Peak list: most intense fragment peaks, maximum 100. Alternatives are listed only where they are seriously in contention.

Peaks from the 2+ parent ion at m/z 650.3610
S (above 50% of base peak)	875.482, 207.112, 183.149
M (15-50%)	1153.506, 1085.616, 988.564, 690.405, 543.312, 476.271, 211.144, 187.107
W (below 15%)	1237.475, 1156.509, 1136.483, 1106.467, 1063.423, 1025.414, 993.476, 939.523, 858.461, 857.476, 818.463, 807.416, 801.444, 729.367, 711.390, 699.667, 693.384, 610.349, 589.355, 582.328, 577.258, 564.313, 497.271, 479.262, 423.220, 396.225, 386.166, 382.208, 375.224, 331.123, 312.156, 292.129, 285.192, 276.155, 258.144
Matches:
1) DVPIGQTITVEK (confident, 99%)
Mods: none
Backbone bonds with an ion: 9 of 11
Protein: trypsin (habp2, A0A1S3N3C0)
Order not fixed by the main ion series: D1-V2, E11-K12
Ions assigned: 183.149 PI-CO internal, 187.107 a2, 211.144 PI internal, 258.144 y2-H2O, 276.155 y2, 312.156 b3, 375.224 y3, 396.225 PIGQ internal, 476.271 y4, 497.271 PIGQT internal, 543.312 y10^2, 589.355 y5, 690.405 y6, 801.444 y7-NH3, 807.416 b8-NH3, 818.463 y7, 857.476 y8-H2O, 858.461 y8-NH3, 875.482 y8, 988.564 y9, 1085.616 y10

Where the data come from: The material is from Salmo salar. Experimental condition: material: blood plasma. Proteolysis was carried out with trypsin. The instrument used was Q Exactive.